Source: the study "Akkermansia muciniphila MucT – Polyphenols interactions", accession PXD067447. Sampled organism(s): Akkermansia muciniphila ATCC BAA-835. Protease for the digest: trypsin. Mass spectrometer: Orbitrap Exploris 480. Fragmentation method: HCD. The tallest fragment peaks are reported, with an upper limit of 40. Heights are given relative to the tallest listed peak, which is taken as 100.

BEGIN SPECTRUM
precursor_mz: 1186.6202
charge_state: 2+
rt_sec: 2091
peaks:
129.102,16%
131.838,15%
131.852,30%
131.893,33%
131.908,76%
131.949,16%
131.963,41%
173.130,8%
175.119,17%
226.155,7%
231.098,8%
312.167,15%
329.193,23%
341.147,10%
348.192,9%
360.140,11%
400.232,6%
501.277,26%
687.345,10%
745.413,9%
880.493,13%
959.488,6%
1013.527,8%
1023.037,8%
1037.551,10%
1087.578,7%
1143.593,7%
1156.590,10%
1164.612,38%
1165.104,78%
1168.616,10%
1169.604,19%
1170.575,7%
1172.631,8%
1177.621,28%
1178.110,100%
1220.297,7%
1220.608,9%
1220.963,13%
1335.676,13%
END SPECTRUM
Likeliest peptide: TVFISFWRGHNNILGETAPGR (90%)
Monoisotopic mass: 2371.2185 Da | Precursor neutral mass: 2371.226 Da | Order not shown by the fragments: T1-F3, I4-R8, G9-L14, G15-E16, P19-G20
What each peak is:
m/z 173.130: a2
m/z 175.119: y1
m/z 312.167: y3-NH3
m/z 329.193: y3
m/z 348.192: b3
m/z 400.232: y4
m/z 501.277: y5
m/z 687.345: y7
m/z 1013.527: b18-H2O(2+)
m/z 1037.551: b8
m/z 1177.621: parent-H2O(2+)
m/z 1178.110: parent-NH3(2+)
m/z 1335.676: y13